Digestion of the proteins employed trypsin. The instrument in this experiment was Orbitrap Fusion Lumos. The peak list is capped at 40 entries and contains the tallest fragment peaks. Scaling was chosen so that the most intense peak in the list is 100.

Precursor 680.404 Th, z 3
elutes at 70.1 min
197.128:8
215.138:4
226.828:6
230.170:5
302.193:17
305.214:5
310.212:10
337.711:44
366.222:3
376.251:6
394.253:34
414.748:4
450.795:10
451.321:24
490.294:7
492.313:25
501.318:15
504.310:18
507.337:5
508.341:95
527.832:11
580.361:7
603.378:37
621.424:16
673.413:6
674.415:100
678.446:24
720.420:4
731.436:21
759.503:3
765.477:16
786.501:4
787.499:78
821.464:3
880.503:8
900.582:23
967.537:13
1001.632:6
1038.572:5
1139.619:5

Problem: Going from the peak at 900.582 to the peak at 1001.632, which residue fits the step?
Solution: That is a gap of 101.050, so it matches threonine (T) (residue mass 101.048).

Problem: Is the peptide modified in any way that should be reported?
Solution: Yes, list a TMTpro tag on the N-terminus and a TMTpro tag on K15.

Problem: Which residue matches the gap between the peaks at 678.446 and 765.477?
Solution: Peak-to-peak difference 87.031; matches serine (S), residue mass 87.032.

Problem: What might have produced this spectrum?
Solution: (tmtpro)-AQVAIITASDSGIGK(tmtpro)
Confidence: almost certain
Other candidates: -

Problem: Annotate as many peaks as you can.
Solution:
  674.415 b(4)
  508.341 y(2)
  787.499 b(5)
  603.378 b(3)
  678.446 y(4)
  451.321 y(1)
  900.582 b(6)
  504.310 b(2)
  621.424 y(3)
  765.477 y(5)
  967.537 y(7)
  880.503 y(6)
  197.128 int(IT-H2O)
  1001.632 b(7)
  376.251 b(1)
  1139.619 y(9)
  1038.572 y(8)
  305.214 whole tag
  215.138 int(IT)
  759.503 a(5)

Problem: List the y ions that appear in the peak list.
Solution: y1, y2, y3, y4, y5, y6, y7, y8 and y9.

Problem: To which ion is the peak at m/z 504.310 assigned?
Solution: m/z 504.310 is assigned as b(2), that is, the first 2 residues (AQ), charge 1+.